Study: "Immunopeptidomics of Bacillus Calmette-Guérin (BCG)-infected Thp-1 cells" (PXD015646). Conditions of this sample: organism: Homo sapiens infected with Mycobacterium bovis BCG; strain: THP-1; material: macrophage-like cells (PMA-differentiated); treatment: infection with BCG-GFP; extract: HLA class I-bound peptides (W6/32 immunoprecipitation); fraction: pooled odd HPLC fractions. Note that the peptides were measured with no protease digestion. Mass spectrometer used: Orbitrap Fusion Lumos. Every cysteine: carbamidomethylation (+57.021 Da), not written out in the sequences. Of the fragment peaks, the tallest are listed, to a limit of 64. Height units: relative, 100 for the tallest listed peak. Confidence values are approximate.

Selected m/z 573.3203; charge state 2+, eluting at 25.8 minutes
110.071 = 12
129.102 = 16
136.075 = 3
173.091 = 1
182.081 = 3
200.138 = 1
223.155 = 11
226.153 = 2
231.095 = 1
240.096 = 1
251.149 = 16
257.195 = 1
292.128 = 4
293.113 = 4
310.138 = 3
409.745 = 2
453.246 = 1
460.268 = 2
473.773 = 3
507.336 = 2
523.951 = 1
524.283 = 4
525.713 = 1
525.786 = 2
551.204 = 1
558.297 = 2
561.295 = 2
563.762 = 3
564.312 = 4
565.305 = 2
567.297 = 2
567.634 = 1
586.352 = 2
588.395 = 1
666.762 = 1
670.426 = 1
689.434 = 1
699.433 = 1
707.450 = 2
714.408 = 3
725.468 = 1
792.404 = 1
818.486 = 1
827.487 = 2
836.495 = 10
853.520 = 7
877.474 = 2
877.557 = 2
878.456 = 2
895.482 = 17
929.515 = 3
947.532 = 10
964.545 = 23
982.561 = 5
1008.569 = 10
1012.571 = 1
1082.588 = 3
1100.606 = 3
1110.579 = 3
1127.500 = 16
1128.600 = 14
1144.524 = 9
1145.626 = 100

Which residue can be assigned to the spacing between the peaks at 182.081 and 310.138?
They sit 128.057 apart, and that matches glutamine (Q) (residue mass 128.059).

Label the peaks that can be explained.
182.08,y1 +Y
310.14,y2 +Q
895.48,y7
1008.57,y8 +L
251.15,b2 +HL
507.34,b4 +KK
707.45,b6 +VT
836.50,b7 +E
964.55,b8 +Q
292.13,y2-H2O
293.11,y2-NH3
877.47,y7-H2O
878.46,y7-NH3
588.40,b5-H2O
689.43,b6-H2O
818.49,b7-H2O
409.75,b7-H2O^2+
947.53,b8-NH3
473.77,b8-H2O^2+
223.16,a2
564.31,precursor-H2O^2+
1145.63,precursor
110.07,immonium H
136.08,immonium Y

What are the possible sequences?
1. HLKKVTEQY [99%]

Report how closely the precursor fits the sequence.
Expected m/z 573.3193; deviation +1.7 ppm.

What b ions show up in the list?
b2, b4, b6, b7 and b8.